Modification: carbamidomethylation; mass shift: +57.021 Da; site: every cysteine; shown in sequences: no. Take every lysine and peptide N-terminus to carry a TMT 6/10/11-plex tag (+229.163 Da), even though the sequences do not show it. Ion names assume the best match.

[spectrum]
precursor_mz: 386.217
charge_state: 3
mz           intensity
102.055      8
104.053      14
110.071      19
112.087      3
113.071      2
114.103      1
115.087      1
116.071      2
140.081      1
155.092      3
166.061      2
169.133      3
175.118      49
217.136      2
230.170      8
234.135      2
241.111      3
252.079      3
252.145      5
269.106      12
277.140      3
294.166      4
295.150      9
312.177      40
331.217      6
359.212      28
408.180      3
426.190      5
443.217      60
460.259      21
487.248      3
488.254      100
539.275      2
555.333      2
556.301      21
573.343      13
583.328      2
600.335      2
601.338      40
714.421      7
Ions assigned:
175.118 → y1 +R
312.177 → y2 +H
443.217 → y3 +M
556.301 → y4 +L
359.212 → b1 +E
488.254 → b2 +E
601.338 → b3 +L
714.421 → b4 +L
294.166 → y2-H2O
295.150 → y2-NH3
426.190 → y3-NH3
539.275 → y4-NH3
583.328 → b3-H2O
331.217 → a1
460.259 → a2
573.343 → a3
241.111 → int MH-CO
269.106 → int MH
102.055 → imm(E)
104.053 → imm(M)
110.071 → imm(H)
112.087 → imm(R-NH3)
230.170 → whole tag
Assignment: EELLMHR
Posterior probability: 99%
Other contenders: none
Molecular formula: C47[13C]4H86N13[15N]O14S
Explained intensity: 92%
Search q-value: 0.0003
Stretches of unproven order: none

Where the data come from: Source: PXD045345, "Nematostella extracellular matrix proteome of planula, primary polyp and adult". Sample from Nematostella vectensis. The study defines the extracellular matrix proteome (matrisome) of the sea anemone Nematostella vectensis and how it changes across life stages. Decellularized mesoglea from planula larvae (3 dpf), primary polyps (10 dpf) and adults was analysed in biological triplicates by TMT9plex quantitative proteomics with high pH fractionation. The protease here was trypsin. The mass spectrometer was Q Exactive.